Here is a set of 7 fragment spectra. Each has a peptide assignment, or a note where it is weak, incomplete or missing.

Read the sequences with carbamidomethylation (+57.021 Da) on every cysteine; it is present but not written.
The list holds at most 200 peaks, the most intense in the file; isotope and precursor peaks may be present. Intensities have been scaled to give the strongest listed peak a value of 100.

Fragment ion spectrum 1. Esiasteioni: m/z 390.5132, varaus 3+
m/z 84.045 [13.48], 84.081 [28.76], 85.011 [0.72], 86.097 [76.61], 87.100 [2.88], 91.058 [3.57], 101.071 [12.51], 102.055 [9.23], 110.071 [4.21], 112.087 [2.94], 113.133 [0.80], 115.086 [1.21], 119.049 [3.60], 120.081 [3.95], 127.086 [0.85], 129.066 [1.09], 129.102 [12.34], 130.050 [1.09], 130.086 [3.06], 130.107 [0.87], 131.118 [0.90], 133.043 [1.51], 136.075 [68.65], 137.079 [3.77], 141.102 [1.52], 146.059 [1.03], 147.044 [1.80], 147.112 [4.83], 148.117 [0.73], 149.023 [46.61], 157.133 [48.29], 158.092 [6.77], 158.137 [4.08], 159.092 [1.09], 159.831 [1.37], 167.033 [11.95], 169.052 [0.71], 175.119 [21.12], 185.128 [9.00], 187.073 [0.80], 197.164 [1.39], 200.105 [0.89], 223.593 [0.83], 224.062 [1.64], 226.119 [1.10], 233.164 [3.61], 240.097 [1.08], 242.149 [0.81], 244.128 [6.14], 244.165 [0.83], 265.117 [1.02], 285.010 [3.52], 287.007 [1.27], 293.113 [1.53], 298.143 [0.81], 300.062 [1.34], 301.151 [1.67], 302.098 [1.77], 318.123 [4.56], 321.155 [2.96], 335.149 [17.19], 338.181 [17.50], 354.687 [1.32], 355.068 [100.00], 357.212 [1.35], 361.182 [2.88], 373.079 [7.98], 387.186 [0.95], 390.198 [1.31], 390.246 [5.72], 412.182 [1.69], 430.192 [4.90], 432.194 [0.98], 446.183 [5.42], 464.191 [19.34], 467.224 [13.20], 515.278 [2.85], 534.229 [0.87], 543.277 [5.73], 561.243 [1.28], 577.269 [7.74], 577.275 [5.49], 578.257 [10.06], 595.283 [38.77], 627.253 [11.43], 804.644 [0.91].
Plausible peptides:
1) KDEGLYECR | almost certain, 99%
Matched peaks: imm. L/I (86.097), imm. Y (136.075), imm. K-17 (84.081), y1 (175.119), y3 (464.191), y2 (335.149), imm. E-18 (84.045), y4 (627.253), imm. E (102.055), y1-17 (158.092), b2 (244.128), b5 (543.277), y3-18 (446.183), b4 (430.192), y2-17 (318.123), imm. Y M+1 (137.079), imm. R-17 (112.087), imm. L/I M+1 (87.100), a5 (515.278), DEG internal (302.098), b4-18 (412.182), imm. C(cam) (133.043), b2-18 (226.119), y3-18^2 (223.593)

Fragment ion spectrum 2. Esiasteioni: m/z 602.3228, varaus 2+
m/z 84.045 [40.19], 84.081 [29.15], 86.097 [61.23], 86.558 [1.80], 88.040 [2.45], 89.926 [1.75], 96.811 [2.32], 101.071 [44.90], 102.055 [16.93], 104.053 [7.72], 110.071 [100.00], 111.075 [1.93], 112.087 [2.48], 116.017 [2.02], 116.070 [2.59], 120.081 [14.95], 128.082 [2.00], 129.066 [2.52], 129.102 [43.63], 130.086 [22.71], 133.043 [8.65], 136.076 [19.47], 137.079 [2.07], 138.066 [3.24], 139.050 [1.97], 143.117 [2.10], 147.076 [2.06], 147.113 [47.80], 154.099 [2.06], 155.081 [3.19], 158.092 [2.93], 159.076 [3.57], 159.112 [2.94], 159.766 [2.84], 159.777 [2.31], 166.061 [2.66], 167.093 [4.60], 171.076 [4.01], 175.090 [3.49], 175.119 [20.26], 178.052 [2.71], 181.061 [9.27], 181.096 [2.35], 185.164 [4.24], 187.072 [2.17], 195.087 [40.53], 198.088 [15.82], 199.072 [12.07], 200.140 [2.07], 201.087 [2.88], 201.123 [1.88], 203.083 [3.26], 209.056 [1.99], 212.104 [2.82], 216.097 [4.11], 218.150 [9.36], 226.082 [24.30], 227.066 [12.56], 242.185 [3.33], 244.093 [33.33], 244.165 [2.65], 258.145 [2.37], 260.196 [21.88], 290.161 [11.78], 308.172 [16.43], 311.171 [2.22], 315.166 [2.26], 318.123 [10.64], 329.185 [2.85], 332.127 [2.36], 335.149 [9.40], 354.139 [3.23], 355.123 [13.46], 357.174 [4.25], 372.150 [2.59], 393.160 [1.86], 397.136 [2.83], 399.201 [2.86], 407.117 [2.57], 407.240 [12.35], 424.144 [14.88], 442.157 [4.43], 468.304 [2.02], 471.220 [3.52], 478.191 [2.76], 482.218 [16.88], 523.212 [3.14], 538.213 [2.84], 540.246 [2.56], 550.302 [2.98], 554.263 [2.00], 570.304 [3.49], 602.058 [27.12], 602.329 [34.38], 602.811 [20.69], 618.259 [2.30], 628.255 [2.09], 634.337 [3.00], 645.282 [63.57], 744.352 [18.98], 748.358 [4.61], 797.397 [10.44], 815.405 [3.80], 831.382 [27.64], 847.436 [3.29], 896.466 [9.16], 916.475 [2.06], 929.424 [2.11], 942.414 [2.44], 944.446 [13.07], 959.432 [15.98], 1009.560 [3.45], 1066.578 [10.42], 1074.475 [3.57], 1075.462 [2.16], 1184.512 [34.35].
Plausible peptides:
1) HGLVYSSAELK | almost certain, 99%
Matched peaks: imm. H (110.071), imm. L/I (86.097), y1 (147.113), y1-18 (129.102), b2 (195.087), imm. E-18 (84.045), imm. K-17 (84.081), y1-17 (130.086), y2 (260.196), imm. Y (136.076), imm. E (102.055), b3 (308.172), b9 (944.446), b4 (407.240), b3-18 (290.161), y7 (797.397), y10 (1066.578), y8 (896.466), a2 (167.093), b8 (815.405), b5 (570.304), y9 (1009.560), y2-18 (242.185), y6 (634.337), y7^2 (399.201), imm. Y M+1 (137.079), imm. H M+1 (111.075)

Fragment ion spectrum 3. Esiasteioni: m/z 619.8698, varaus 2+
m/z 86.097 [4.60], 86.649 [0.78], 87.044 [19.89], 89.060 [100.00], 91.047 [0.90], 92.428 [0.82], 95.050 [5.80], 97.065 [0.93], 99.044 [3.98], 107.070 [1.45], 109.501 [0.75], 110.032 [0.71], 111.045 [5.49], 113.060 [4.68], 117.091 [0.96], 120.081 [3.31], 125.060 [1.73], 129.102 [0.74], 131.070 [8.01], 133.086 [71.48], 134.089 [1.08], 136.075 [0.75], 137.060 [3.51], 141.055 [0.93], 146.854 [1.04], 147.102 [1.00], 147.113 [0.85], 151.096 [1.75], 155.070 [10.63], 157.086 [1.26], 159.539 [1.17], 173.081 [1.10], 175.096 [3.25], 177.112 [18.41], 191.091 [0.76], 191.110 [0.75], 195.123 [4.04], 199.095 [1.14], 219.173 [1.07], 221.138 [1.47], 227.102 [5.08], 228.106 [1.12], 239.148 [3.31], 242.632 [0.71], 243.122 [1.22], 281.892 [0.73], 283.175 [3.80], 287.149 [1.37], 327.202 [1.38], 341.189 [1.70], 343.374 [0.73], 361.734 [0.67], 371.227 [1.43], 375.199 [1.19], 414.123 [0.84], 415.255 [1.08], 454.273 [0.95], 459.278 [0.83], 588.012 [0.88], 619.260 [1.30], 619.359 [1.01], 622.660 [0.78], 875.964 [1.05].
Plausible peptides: none found

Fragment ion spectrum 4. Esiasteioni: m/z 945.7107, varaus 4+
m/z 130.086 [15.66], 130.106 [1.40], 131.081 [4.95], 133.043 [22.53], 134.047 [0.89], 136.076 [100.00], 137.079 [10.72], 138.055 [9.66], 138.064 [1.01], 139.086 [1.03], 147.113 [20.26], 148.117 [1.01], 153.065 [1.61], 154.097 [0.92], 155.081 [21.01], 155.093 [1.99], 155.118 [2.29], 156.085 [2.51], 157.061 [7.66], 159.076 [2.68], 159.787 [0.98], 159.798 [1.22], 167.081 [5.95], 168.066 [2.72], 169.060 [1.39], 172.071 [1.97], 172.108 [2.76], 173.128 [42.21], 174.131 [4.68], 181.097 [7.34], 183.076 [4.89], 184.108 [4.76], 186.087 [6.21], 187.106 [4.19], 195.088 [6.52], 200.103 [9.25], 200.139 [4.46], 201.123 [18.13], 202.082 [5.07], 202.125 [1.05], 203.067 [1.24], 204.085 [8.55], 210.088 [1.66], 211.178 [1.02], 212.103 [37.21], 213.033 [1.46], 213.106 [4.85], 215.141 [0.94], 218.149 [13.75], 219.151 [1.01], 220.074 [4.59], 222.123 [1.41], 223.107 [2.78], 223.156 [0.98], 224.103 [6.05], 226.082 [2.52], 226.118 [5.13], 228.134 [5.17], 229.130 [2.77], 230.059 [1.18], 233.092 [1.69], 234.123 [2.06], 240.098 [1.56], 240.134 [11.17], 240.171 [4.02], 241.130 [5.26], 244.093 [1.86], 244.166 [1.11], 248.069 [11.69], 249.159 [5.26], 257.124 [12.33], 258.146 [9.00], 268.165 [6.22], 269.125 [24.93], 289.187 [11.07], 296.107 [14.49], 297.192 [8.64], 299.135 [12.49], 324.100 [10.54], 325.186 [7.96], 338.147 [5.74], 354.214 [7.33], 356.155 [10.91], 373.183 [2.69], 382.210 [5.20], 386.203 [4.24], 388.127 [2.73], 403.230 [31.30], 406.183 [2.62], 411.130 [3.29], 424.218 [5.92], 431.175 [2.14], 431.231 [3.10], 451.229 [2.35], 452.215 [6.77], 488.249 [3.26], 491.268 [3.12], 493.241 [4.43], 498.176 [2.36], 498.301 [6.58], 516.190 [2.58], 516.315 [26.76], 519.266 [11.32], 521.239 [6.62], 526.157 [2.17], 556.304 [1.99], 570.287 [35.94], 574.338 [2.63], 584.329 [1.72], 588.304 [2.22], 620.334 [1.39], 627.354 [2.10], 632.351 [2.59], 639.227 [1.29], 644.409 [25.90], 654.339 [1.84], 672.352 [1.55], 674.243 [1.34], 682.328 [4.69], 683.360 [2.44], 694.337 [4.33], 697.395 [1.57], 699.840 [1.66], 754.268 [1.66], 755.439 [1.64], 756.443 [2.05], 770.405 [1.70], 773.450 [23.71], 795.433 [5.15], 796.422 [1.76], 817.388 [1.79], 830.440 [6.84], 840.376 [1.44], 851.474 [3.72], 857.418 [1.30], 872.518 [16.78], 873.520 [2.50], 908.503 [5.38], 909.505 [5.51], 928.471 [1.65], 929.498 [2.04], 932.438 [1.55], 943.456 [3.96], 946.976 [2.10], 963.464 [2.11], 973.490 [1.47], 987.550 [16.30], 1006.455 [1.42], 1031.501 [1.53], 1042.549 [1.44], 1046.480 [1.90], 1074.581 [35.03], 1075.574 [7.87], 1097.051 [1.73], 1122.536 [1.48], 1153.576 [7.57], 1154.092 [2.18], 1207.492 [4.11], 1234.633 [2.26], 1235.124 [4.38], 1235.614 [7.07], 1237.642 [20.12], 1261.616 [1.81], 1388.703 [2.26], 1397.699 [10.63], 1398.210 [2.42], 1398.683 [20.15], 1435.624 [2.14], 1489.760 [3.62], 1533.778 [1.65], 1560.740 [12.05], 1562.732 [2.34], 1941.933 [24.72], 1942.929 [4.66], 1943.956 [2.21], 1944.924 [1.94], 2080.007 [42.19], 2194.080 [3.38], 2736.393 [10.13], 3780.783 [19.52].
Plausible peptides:
1) SLGPNSCSANGPGLYLIHGPNLYCYSDVEKLNAAK | highly likely, 90%
Matched peaks: imm. Y (136.076), a2 (173.128), PN internal (212.103), y10 (1074.581), y4 (403.230), y5 (516.315), y6 (644.409), GPN internal (269.125), y17 (1941.933), y7 (773.450), imm. C(cam) (133.043), GP internal (155.081), y1 (147.113), y11 (1237.642), b2 (201.123), y8 (872.518), y9 (987.550), y1-17 (130.086), YC-28 internal (296.107), y2 (218.149), PNS internal (299.135), NAA internal (257.124), y13 (1560.740), SC internal (248.069), b3-18 (240.134), y3 (289.187), GPNS internal (356.155), imm. Y M+1 (137.079), YC internal (324.100), b3 (258.146), PNL internal (325.186), b5-17 (452.215), HG internal (195.088), LGP internal (268.165), AN internal (186.087), LGPN internal (382.210), NL internal (228.134), NS internal (202.082), SA-28 internal (131.081), PN internal M+1 (213.106), PN-28 internal (184.108), a2 M+1 (174.131), y17 M+1 (1942.929), SC-28 internal (220.074), y2-18 (200.139), y21^2 M+1 (1235.124), y4-17 (386.203), CYS internal (411.130), PNLY internal (488.249), PGLY internal (431.231), SA internal (159.076), HGPN internal (406.183), GP internal M+1 (156.085), y8 M+1 (873.520), b5-18 (451.229), y21^2 (1234.633), CYSD internal (526.157), SDVE internal (431.175), NG internal (172.071), y7-18 (755.439), y18-17^2 (1031.501), SD internal (203.067), SC-18 internal (230.059), b2 M+1 (202.125), y2 M+1 (219.151), y1 M+1 (148.117), imm. C(cam) M+1 (134.047)

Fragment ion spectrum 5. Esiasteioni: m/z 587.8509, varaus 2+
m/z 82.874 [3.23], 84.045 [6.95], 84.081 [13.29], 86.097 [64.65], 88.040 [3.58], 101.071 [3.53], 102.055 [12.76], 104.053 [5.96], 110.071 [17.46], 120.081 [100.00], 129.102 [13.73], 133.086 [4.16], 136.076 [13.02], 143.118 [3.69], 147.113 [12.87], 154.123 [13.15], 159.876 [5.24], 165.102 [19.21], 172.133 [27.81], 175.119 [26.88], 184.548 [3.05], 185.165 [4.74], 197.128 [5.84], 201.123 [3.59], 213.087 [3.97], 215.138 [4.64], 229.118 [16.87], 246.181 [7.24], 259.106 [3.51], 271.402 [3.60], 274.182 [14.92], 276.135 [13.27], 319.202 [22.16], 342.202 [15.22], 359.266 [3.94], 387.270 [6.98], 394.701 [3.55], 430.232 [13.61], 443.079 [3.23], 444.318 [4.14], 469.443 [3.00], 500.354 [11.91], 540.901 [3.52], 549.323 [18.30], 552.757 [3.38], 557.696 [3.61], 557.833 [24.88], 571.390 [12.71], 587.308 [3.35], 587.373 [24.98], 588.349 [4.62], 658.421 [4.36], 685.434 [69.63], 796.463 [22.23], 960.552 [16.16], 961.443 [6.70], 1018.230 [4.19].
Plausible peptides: no peptide assigned

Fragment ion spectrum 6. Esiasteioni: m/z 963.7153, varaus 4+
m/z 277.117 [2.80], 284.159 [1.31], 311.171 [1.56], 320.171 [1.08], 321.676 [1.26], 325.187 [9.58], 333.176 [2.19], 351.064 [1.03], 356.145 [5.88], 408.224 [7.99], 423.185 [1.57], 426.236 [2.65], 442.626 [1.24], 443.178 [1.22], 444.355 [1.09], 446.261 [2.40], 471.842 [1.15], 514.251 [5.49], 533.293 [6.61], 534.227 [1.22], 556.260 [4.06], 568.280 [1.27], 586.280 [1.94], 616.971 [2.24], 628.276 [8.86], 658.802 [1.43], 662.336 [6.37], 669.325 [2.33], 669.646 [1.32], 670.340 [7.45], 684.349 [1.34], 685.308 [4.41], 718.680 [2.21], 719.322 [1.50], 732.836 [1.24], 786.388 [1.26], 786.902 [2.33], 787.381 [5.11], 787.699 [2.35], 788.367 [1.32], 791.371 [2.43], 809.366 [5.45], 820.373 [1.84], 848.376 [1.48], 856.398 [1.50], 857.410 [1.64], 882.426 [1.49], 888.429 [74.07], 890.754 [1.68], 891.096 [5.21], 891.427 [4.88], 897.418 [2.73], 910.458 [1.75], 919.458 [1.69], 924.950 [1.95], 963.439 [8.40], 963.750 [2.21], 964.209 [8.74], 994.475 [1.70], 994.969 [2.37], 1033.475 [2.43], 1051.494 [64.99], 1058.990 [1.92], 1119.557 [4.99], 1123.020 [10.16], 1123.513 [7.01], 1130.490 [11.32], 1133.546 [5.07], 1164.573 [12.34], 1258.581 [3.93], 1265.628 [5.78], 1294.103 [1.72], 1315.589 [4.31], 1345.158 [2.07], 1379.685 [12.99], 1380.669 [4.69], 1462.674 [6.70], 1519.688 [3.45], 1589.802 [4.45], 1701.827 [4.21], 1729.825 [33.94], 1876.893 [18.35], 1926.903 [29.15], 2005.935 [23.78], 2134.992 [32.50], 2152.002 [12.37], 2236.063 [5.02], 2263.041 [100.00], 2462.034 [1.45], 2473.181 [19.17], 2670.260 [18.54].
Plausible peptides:
1) RYGHGVSEEDKGFGPIFEEQPINTIYPEESLEGK | almost certain, 99%
Matched peaks: b20 (2263.041), y8 (888.429), y9 (1051.494), b16 (1729.825), b19 (2134.992), b18 (2005.935), b22 (2473.181), b24-18 (2670.260), b17 (1876.893), y12 (1379.685), y10 (1164.573), b10 (1130.490), b20-18^2 (1123.020), PIN internal (325.187), b6 (670.340), b20-18^2 M+1 (1123.513), b13 (1462.674), y5 (533.293), y6 (662.336), PEE internal (356.145), y11 (1265.628), b4 (514.251), y14 (1589.802), PEESLE internal (685.308), b12 (1315.589), a16 (1701.827), PEESL internal (556.260), b11 (1258.581), b14 (1519.688), FE internal (277.117), PINT internal (426.236), y7 (791.371), y9-18 (1033.475), y4 (446.261), b18-17^2 (994.969), y14-17^2 (786.902), b18^3 (669.325), y3 (333.176), b19-18^2 (1058.990), b23^2 (1294.103), b18-18^2 (994.475), PEES internal (443.178), b2 (320.171)

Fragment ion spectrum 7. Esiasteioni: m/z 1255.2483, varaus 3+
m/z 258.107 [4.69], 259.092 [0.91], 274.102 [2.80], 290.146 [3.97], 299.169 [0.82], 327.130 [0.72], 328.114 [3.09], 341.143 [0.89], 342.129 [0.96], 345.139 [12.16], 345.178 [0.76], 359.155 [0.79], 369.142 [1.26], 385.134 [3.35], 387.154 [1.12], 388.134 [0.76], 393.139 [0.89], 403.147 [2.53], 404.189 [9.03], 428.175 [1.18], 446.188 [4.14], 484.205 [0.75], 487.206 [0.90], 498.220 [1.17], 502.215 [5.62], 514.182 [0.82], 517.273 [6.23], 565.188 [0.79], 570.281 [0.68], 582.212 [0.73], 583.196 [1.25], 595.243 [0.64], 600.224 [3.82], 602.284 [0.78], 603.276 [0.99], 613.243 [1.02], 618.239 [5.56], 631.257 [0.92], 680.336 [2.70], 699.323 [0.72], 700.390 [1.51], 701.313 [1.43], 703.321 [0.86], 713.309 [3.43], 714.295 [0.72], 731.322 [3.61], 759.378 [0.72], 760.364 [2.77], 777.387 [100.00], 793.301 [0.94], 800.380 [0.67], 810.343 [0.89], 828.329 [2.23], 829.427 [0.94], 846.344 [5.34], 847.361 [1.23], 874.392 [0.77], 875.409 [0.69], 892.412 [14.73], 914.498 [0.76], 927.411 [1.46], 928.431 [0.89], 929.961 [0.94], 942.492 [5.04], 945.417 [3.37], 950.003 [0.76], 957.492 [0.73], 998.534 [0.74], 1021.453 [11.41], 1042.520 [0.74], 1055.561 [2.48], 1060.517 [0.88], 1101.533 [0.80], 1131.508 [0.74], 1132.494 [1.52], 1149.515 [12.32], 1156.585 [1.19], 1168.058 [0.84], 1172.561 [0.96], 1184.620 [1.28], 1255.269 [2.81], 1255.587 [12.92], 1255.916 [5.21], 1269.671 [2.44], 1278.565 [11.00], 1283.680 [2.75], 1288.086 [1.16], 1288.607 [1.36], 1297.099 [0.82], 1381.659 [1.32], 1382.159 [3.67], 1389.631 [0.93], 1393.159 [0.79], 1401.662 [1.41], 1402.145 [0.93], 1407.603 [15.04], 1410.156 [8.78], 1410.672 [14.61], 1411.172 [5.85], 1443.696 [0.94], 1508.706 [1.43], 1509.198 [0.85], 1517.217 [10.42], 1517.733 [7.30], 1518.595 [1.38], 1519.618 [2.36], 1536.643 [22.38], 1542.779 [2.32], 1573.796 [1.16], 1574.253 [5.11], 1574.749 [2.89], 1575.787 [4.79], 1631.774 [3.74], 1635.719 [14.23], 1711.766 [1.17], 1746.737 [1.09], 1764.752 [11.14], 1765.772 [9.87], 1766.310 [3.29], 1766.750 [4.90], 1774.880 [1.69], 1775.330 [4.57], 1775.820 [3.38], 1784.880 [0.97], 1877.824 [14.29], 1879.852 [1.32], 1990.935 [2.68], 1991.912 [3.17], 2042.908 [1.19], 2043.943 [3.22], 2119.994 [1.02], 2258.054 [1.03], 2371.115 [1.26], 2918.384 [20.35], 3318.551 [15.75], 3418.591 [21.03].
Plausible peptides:
1) SQETGDLDVGGLQETDKIIEVEEEQEDPYLNDR | almost certain, 99%
Matched peaks: y6 (777.387), y12 (1536.643), y25 (2918.384), y29 (3318.551), y11 (1407.603), y7 (892.412), y15 (1877.824), y13 (1635.719), y9 (1149.515), b3 (345.139), y8 (1021.453), y14 (1764.752), y10 (1278.565), y26^2 (1517.217), y3 (404.189), y24^2 (1410.156), y4 (517.273), b6 (618.239), b8 (846.344), QE internal (258.107), b4 (446.188), y2 (290.146), b6-18 (600.224), y23^2 M+1 (1382.159), b7 (731.322), b7-18 (713.309), b9 (945.417), y31-17^2 (1766.310), b3-17 (328.114), TGD internal (274.102), y6-17 (760.364), y5 (680.336), y16 (1990.935), ETGD internal (403.147), y12-17 (1519.618), b8-18 (828.329), y9-17 (1132.494), b9-18 (927.411), y26-17^2 (1508.706), y24-17^2 (1401.662), y23^2 (1381.659), EEQ-18 internal (369.142), b4-18 (428.175), y21-17^2 (1288.086), EEQ internal (387.154), y14-18 (1746.737), PYLND internal (603.276), EDP internal (342.129), EE internal (259.092), EVEE internal (487.206), QET-18 internal (341.143), a7 (703.321), y26-17^2 M+1 (1509.198), y19^2 (1168.058), GLQ internal (299.169), QET internal (359.155), EEE internal (388.134), TDK internal (345.178), y9-18 (1131.508), b3-18 (327.130), b7-17 (714.295), y6-18 (759.378)

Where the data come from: Species: Homo sapiens. Peptides were generated by digestion with trypsin. Spectra were acquired on Q Exactive. Fragment m/z values are singly charged equivalents where a charge could be assigned, and as recorded otherwise.